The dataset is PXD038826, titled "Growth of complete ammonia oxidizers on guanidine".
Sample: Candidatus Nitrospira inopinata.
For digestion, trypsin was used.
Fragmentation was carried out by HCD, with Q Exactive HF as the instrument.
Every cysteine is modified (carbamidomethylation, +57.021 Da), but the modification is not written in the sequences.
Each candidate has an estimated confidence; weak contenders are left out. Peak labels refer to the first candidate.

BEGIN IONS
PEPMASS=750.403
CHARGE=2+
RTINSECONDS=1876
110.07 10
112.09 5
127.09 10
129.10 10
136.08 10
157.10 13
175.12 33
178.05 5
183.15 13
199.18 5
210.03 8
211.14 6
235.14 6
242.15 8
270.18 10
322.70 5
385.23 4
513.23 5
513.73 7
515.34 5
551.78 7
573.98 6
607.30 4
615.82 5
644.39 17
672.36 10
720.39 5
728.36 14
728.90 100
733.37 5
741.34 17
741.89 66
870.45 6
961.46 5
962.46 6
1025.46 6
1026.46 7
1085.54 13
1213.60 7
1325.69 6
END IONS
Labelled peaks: precursor-NH3 2+ = 741.89; y1 = 175.12; y5 = 644.39; b1 = 157.10; y9-NH3 = 1085.54; y11 2+ = 672.36; b2 = 270.18; a1 = 129.10; internal-IQ = 242.15; y10-NH3 = 1213.60; y9 2+ = 551.78; b11 = 1325.69; y7-NH3 = 870.45; y4 = 515.34; y10 2+ = 615.82; Imm-R-NH3 = 112.09; y10-NH3 2+ = 607.30; y3-NH3 = 385.23
Peptide call: (+43.01)-LIQSQQDEIARR
Confidence in the match: 90%
Close rivals: -
Mods: carbamylation on the N-terminus | Chemical formula: C61H106N22O22 | Calculated mass: 1498.7852 Da | Bonds covered: 6 of 11 | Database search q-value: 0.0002 | Protein's organism: Candidatus Nitrospira | Precursor neutral mass: 1498.791 Da | Residues whose order the peaks leave open: S4-D7, I9-R11